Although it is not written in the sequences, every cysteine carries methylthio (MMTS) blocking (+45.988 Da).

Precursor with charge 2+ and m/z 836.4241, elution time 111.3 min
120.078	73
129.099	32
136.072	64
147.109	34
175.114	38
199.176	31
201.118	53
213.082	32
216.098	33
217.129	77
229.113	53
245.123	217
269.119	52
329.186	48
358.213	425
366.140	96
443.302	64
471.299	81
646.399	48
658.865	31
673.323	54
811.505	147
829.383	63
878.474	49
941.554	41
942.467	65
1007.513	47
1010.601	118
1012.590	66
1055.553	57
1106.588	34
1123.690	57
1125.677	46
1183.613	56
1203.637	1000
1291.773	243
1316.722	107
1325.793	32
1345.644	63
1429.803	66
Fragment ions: 829.383 -> y6+, 942.467 -> y7+, 1055.553 -> y8+, 1183.613 -> y9+
Suggested sequence: YPDLQLIYQSFER (0.90)
Modifications: none; Monoisotopic mass: 1670.8304 Da; Cleavages seen: 4 of 12; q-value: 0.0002; Protein match: SP100 nuclear antigen (Sp100, A0A8I6GKN6); Taxon: Rattus norvegicus; Neutral mass: 1670.834 Da; Residues whose order the peaks leave open: Y1-L4, Y8-R13

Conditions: This sample is of Rattus norvegicus origin. Sample details: strain: BXH6 recombinant inbred; material: liver; genotype: wild type. The proteins were cleaved with trypsin. Setup: Orbitrap Exploris 480, HCD.